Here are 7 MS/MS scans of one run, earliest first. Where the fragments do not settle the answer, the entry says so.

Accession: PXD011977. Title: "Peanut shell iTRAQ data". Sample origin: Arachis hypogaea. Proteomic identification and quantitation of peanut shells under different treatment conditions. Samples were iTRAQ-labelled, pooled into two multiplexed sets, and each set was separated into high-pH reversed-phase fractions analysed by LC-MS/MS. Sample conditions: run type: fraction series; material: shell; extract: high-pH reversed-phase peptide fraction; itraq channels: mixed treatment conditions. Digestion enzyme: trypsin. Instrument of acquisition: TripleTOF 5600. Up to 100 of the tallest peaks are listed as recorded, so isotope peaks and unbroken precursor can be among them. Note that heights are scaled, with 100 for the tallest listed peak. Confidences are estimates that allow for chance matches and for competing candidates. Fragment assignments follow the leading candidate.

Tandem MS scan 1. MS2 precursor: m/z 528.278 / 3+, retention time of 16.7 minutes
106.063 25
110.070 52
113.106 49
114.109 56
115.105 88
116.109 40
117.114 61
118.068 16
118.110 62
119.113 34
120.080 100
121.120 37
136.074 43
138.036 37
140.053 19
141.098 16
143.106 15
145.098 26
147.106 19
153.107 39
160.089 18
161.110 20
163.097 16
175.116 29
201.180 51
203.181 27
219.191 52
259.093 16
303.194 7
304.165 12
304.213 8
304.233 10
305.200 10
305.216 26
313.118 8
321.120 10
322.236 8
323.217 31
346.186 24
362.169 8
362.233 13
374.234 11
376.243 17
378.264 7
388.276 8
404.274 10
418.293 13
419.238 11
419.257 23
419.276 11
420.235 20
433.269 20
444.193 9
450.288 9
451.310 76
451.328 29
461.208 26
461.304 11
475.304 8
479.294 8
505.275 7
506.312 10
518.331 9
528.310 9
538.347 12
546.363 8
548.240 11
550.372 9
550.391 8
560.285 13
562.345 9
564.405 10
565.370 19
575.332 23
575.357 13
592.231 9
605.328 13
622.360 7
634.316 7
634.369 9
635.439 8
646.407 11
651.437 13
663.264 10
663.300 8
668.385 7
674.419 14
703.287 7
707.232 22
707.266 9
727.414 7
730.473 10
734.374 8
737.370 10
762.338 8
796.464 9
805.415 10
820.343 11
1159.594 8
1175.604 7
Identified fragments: 175.116 = y1, 346.186 = y3, 461.208 = y4, 548.240 = y5, 663.264 = y6, 762.338 = y7, 419.257 = b1, 518.331 = b2, 674.419 = b4, 113.106 = reporter ion, 114.109 = reporter ion, 115.105 = reporter ion, 116.109 = reporter ion, 117.114 = reporter ion, 118.110 = reporter ion, 119.113 = reporter ion, 121.120 = reporter ion
First choice: [+304.2054]-NVGVFVDSN[+0.9840]GNR 0.80; alternatively [+304.2054]-NVGVFVDSNGN[+0.9840]R 0.05
The fragments leave the site open.

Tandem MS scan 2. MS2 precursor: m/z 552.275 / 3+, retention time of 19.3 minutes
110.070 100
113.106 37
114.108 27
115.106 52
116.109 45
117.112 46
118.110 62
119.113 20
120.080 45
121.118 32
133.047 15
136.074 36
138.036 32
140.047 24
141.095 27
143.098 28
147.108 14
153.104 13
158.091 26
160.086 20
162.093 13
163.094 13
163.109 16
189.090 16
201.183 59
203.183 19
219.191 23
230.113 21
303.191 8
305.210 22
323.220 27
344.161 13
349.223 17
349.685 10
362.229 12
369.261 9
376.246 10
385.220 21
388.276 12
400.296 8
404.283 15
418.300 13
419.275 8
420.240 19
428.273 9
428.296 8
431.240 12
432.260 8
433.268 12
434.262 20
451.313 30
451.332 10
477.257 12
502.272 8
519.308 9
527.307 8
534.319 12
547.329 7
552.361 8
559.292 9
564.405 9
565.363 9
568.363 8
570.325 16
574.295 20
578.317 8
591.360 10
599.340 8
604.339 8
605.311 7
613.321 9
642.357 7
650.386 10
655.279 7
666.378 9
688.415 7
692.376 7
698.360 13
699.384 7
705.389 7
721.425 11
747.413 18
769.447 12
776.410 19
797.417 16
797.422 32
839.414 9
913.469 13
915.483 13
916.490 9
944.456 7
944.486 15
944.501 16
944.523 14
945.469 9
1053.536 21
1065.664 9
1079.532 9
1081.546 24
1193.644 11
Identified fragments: nothing assigned
First choice: no confident match

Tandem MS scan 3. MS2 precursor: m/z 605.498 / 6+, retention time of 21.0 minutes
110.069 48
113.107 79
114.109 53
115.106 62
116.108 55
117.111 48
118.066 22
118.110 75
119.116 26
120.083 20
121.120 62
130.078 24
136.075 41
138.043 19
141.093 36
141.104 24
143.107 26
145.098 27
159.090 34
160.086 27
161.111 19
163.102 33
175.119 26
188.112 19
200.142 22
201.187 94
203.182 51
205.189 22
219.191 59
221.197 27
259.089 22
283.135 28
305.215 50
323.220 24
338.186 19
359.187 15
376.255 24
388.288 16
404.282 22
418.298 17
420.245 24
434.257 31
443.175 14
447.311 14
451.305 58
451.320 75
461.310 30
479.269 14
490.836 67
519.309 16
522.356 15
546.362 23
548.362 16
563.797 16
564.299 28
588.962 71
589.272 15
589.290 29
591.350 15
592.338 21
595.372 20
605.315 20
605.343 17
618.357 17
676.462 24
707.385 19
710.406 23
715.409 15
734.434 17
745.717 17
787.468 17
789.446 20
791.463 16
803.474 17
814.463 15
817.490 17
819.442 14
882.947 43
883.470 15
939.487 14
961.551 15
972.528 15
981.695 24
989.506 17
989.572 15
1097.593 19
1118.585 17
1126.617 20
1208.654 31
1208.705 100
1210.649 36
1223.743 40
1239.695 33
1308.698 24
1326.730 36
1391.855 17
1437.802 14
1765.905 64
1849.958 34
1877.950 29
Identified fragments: 451.320 = y1, 490.836 = y3++, 1223.743 = y5, 1391.855 = y7, 420.245 = b1, 803.474 = b4, 1126.617 = b6, 563.797 = b6++, 1239.695 = b7, 1326.730 = b8, 882.947 = b12++, 588.962 = b12+++, 1877.950 = b13, 939.487 = b13++, 745.717 = b16+++, 546.362 = y4-H2O++, 972.528 = b5-NH3, 1308.698 = b8-H2O, 338.186 = internal HLS, 110.069 = imm(H), 159.090 = imm(W), 305.215 = cleaved tag, 113.107 = reporter ion, 114.109 = reporter ion, 115.106 = reporter ion, 116.108 = reporter ion, 117.111 = reporter ion, 118.110 = reporter ion, 119.116 = reporter ion, 121.120 = reporter ion, 564.299 = b6++ isotope
First choice: [+304.2054]-DRNLWHLSHEGDILEDPANEPK[+304.2054]K[+304.2054] as its M+2 isotope 0.98
Modified residues: an iTRAQ 8-plex tag on the N-terminus, an iTRAQ 8-plex tag on K22 and an iTRAQ 8-plex tag on K23; Residues whose order the peaks leave open: R2-L4, W5-H6, H9-D12, L14-D16, P17-A18, N19-E20, P21-K22

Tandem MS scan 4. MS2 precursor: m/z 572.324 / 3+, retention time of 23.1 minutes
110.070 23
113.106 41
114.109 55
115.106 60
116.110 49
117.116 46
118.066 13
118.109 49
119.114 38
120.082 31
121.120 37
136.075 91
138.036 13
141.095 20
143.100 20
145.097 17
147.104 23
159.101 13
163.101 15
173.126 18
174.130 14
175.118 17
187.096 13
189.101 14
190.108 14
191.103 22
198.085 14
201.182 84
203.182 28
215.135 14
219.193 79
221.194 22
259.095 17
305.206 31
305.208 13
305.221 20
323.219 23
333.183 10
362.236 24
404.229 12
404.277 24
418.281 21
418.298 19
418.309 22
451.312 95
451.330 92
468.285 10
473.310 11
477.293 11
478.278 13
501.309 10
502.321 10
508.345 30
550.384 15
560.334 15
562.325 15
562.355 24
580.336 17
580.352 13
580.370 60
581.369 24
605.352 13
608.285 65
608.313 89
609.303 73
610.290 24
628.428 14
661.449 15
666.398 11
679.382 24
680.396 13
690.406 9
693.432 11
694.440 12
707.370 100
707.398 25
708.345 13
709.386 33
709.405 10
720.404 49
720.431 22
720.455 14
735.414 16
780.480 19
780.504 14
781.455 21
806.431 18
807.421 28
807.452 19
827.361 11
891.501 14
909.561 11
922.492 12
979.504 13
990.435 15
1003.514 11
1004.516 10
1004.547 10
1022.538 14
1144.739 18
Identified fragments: 451.312 = y1, 580.352 = y2, 693.432 = y3, 780.480 = y4, 362.236 = b1, 608.313 = b3, 707.370 = b4, 806.431 = b5, 562.355 = y2-H2O, 891.501 = y5-NH3, 1003.514 = b7-H2O, 113.106 = reporter ion, 114.109 = reporter ion, 115.106 = reporter ion, 116.110 = reporter ion, 117.116 = reporter ion, 118.109 = reporter ion, 119.114 = reporter ion, 121.120 = reporter ion, 694.440 = y3 isotope, 1004.516 = b7-H2O isotope
First choice: [+304.2054]-GMDVVQSIEK[+304.2054] as its M+1 isotope 0.99
Modified residues: an iTRAQ 8-plex tag on the N-terminus and an iTRAQ 8-plex tag on K10; Residues whose order the peaks leave open: M2-D3

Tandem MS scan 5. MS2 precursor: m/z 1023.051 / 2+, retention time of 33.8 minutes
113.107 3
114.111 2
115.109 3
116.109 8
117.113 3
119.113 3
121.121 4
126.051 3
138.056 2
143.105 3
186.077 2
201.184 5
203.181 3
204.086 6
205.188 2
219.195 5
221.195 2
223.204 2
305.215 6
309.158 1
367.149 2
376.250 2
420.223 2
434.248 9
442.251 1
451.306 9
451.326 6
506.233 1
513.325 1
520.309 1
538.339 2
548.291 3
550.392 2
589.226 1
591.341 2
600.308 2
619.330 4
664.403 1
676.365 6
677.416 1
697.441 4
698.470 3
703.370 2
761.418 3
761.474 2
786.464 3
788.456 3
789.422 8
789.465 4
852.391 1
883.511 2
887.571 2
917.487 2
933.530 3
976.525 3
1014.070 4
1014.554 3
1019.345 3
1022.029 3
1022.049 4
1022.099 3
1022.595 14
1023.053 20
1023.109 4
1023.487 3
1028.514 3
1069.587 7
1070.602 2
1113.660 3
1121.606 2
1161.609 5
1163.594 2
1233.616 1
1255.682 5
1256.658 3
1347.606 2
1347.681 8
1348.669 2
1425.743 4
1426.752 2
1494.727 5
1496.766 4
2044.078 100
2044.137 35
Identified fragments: 451.326 = y1, 550.392 = y2, 883.511 = y5, 1069.587 = y7, 1255.682 = y8, 1425.743 = y10, 434.248 = b1, 548.291 = b2, 619.330 = b3, 676.365 = b4, 1161.609 = b8, 1494.727 = b11, 1014.554 = b7-H2O, 520.309 = a2, 591.341 = a3, 305.215 = cleaved tag, 113.107 = reporter ion, 114.111 = reporter ion, 115.109 = reporter ion, 116.109 = reporter ion, 117.113 = reporter ion, 119.113 = reporter ion, 121.121 = reporter ion, 1426.752 = y10 isotope
First choice: [+304.2054]-ENAGIWGEADFVK[+304.2054] as its M+1 isotope 0.99
Modified residues: an iTRAQ 8-plex tag on the N-terminus and an iTRAQ 8-plex tag on K13; Residues whose order the peaks leave open: G7-E8, A9-F11

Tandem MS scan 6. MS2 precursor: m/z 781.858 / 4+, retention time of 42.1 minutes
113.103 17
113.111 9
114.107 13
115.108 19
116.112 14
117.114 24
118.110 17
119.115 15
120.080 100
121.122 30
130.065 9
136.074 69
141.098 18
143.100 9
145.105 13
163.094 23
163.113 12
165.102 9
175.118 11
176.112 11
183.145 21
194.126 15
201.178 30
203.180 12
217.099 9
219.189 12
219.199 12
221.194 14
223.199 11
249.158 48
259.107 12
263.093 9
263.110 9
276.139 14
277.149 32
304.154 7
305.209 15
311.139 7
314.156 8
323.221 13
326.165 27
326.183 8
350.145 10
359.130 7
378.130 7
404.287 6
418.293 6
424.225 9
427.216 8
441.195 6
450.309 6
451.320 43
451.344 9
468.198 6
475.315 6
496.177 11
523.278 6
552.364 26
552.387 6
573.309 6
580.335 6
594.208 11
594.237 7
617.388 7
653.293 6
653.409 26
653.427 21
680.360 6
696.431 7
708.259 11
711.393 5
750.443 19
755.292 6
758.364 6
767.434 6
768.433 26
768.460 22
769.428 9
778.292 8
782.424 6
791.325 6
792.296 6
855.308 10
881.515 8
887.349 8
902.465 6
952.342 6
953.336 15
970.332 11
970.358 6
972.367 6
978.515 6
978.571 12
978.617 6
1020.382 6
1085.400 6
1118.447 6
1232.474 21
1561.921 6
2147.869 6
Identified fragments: 451.320 = y1, 552.364 = y2, 653.409 = y3, 768.433 = y4, 881.515 = y5, 978.571 = y6, 277.149 = b2, 424.225 = b3, 750.443 = y4-H2O, 249.158 = a2, 350.145 = internal PDH, 378.130 = internal DFD, 427.216 = internal PLDT, 441.195 = internal DPLD, 496.177 = internal HEDN, 594.208 = internal PDHED, 136.074 = imm(Y), 305.209 = cleaved tag, 113.103 = reporter ion, 113.111 = reporter ion, 114.107 = reporter ion, 115.108 = reporter ion, 116.112 = reporter ion, 117.114 = reporter ion, 118.110 = reporter ion, 119.115 = reporter ion, 121.122 = reporter ion
First choice: LYFQTM[+15.9949]DPDHEDNFDFDPLDTTK[+304.2054] 0.90
Modified residues: oxidation on M6 and an iTRAQ 8-plex tag on K23; Residues whose order the peaks leave open: L1-Y2, Q4-D17

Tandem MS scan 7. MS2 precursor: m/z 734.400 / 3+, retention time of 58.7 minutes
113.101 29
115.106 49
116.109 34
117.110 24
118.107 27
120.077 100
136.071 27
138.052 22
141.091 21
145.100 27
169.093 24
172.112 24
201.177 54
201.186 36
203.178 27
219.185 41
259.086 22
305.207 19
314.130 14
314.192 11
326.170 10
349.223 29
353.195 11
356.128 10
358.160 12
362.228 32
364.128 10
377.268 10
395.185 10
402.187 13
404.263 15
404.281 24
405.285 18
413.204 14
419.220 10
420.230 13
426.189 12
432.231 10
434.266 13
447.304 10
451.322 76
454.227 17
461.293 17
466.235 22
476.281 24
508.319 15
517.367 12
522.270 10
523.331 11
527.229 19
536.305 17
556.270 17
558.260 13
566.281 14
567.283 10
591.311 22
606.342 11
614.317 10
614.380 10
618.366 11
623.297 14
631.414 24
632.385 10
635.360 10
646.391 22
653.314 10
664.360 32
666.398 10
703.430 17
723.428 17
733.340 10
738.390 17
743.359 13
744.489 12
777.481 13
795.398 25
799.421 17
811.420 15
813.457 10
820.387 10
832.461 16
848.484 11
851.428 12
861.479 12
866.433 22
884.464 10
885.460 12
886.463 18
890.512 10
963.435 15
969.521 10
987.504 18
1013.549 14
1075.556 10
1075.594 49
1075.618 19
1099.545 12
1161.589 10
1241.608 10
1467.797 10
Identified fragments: 476.281 = y4, 591.311 = y5, 738.390 = y6, 795.398 = y7, 866.433 = y8, 1241.608 = y11, 404.281 = b1, 517.367 = b2, 631.414 = b3, 744.489 = b4, 1075.594 = b7, 614.380 = b3-NH3, 113.101 = reporter ion, 115.106 = reporter ion, 116.109 = reporter ion, 117.110 = reporter ion, 118.107 = reporter ion
First choice: [+304.2054]-VINLSEDIFAGFN[+0.9840]STLR 0.90
Modified residues: an iTRAQ 8-plex tag on the N-terminus and deamidation on N13; Residues whose order the peaks leave open: S5-E6, I8-F9, S14-R17